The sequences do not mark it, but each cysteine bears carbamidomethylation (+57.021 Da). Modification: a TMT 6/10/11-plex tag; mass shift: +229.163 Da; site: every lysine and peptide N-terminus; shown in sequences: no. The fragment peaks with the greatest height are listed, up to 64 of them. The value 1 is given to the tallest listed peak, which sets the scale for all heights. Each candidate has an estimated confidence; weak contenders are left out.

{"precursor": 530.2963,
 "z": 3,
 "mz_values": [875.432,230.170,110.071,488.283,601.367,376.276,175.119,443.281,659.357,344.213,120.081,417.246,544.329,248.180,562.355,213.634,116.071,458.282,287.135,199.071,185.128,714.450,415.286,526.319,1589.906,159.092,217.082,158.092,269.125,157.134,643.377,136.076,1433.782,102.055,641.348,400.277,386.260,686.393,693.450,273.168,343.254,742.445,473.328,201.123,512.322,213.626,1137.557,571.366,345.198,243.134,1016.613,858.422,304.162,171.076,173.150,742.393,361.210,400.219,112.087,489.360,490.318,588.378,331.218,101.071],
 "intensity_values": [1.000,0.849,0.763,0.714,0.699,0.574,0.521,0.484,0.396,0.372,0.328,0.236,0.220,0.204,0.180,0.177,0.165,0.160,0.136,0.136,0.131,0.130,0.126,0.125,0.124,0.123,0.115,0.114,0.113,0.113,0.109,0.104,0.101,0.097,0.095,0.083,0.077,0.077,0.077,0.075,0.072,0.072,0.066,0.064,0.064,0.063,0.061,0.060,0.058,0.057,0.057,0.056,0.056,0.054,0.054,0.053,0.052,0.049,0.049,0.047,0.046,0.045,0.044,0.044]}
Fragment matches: y1 +R = 175.119; y2 +E = 304.162; y3 +L = 417.246; y4 +A = 488.283; y5 +L = 601.367; y6 +I = 714.450; b1 +N = 344.213; b2 +V = 443.281; b3 +T = 544.329; b4 +D = 659.357; b6 +TD = 875.432; y1-17 = 158.092; y2-17 = 287.135; y3-17 = 400.219; b3-18 = 526.319; b4-18 = 641.348; b5-18 = 742.393; a2 = 415.286; internal LA-28 = 157.134; internal LA = 185.128; internal TD-18 = 199.071; internal VT = 201.123; internal TD = 217.082; internal LE = 243.134; E immonium = 102.055; R-17 immonium = 112.087; intact tag = 230.170
Candidate: NVTDTDILALER
Reliability: confident
Modifications: only the fixed ones
Molecular formula: C65[13C]4H118N17[15N]O24
Explained intensity: 61%
Bonds covered: 10 of 11
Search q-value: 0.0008
Order taken from the database: T5-D6

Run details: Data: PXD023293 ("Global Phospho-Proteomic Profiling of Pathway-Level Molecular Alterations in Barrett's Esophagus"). Organism(s): Homo sapiens. The sample: material: esophageal biopsy; multiplexed: Barrett's esophagus, paired adjacent normal and non-Barrett's control biopsies. The peptides result from digestion with trypsin. MS used: Q Exactive HF-X. Fragment m/z values are singly charged equivalents where a charge could be assigned, and as recorded otherwise.